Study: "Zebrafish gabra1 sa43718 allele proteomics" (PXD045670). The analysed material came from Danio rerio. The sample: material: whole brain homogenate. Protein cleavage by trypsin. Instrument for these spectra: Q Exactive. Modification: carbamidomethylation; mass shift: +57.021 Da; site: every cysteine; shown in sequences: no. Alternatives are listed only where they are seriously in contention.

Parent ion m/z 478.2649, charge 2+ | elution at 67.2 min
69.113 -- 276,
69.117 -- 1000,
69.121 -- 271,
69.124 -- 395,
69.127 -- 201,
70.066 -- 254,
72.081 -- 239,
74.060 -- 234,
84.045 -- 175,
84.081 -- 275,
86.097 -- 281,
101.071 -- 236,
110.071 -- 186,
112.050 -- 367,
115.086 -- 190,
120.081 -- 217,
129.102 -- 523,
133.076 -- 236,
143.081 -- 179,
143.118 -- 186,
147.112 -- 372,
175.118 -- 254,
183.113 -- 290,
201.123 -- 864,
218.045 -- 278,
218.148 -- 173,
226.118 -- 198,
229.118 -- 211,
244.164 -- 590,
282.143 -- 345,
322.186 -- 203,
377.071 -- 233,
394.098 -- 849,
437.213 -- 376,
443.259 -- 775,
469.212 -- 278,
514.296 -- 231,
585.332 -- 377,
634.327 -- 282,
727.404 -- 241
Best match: EVAAAAPQAK (confidence 0.99)
PTMs: none; Mass error: +1.9 ppm; Intensity explained: 40%; Bonds covered: 6 of 9; Source protein: Nascent polypeptide-associated complex subunit alpha isoform X1 (naca, A0AC58IIH6); Protein's organism: Danio rerio
Peak identities: {"70.07": "imm P", "72.08": "imm V", "84.05": "imm E-H2O", "84.08": "imm K-NH3", "101.07": "imm Q", "129.10": "y1-H2O", "147.11": "y1", "201.12": "a2", "218.15": "y2", "229.12": "b2", "282.14": "b3-H2O", "443.26": "y4", "514.30": "y5", "585.33": "y6", "727.40": "y8"}